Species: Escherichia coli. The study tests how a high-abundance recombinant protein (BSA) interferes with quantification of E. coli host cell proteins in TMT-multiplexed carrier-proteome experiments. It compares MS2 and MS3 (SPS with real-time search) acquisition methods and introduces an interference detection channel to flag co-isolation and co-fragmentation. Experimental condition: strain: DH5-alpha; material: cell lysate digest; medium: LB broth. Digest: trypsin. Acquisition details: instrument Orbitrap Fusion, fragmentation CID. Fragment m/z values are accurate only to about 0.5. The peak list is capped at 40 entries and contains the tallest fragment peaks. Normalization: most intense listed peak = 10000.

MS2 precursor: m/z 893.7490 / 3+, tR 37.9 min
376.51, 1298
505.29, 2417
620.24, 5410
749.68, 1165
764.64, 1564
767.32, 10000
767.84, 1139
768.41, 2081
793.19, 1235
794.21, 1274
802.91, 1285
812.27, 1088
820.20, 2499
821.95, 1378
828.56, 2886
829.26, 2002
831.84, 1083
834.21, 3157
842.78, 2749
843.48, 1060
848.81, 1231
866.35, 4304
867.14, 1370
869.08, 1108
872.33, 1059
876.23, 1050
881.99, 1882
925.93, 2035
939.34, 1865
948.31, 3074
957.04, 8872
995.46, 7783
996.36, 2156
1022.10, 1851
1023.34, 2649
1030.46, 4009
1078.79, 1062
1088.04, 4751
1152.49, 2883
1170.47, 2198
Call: VHDLNEDAEFDENGVEVFDEK[TMT6plex]
Est. probability: 0.99
Lower-ranked matches: none
Mods: a TMT 6/10/11-plex tag on K21
Elemental formula: C113[13C]4H172N27[15N]O44
Precursor error: +2.4 ppm
Explained intensity: 66%
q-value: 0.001
Protein match: RNA polymerase sigma factor RpoS (rpoS, P13445)
Position in protein: 8-28
Residues whose order the peaks leave open: V1-E9, D11-N13
Peak identities:
505.29	y2
620.24	y3
764.64	b13 2+
767.32	y4
793.19	b14 2+
829.26	y12 2+
842.78	b15 2+
866.35	y5
876.23	b8-H2O
948.31	b17-H2O 2+ or b17-NH3 2+
957.04	b17 2+
995.46	y6
996.36	y6 isotope
1023.34	b9
1030.46	b18 2+
1088.04	b19 2+
1152.49	b20 2+
1170.47	b10